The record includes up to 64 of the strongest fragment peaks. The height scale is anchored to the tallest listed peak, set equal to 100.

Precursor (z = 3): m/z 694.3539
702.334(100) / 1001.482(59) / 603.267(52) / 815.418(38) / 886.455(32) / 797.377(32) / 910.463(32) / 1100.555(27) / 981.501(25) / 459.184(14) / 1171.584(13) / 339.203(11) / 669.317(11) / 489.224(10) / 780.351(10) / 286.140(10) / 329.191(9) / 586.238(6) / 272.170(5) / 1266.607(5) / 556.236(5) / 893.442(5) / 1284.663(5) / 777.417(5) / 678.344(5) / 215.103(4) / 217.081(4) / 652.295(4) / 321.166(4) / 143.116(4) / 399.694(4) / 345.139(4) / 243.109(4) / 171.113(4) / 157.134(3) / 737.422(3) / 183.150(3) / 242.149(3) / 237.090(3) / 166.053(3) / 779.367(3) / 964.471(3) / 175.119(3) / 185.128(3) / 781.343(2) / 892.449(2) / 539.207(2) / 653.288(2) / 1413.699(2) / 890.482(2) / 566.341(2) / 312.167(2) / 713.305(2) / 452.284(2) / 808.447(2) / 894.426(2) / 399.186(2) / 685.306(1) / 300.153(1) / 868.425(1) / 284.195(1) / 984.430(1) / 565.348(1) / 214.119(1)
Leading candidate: TDQNPIQIAVDAIVNC[+57.0215]GPR (prob. 0.99)
Chemical formula: C87H145N27O30S; Theoretical neutral mass: 2080.0371 Da; Precursor mass error: +1.3 ppm; Explained intensity: 91%; Bonds covered: 17 of 18; Organism: Sordaria macrospora; Precursor neutral mass: 2080.040 Da; Order not fixed by the main ion series: T1-D2
Assigned peaks: 157.134 IA-CO internal, 171.113 AV internal, 175.119 y1+, 185.128 IA internal, 214.119 VN internal, 215.103 VD internal, 217.081 b2+, 242.149 IQ internal, 243.109 QN internal, 272.170 y2+, 284.195 IAV internal, 286.140 AVD internal, 300.153 DAI internal, 312.167 y3-NH3+, 329.191 y3+, 339.203 PIQ internal, 345.139 b3+, 399.694 y7-NH3++, 452.284 PIQI internal, 459.184 b4+, 489.224 y4+, 539.207 b5-NH3+, 556.236 b5+, 586.238 y5-NH3+, 603.267 y5+, 652.295 b6-NH3+, 669.317 b6+, 685.306 y6-NH3+, 702.334 y6+, 779.367 b7-H2O+, 780.351 b7-NH3+, 797.377 b7+, 815.418 y7+, 886.455 y8+, 892.449 b8-H2O+, 893.442 b8-NH3+, 910.463 b8+, 964.471 b9-NH3+, 981.501 b9+, 1001.482 y9+, 1100.555 y10+, 1171.584 y11+, 1284.663 y12+

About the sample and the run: Sampled organism(s): Sordaria macrospora. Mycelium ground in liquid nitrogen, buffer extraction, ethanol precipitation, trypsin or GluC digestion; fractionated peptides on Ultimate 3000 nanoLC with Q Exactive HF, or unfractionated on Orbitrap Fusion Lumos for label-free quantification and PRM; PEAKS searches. Sample conditions: strain: R19027 (wild type); genotype: wild type; genome: PRJNA391581; material: mycelium; time: 7 days; medium: BMM liquid medium; method: trypsin digestion, pH 8. Digested with trypsin.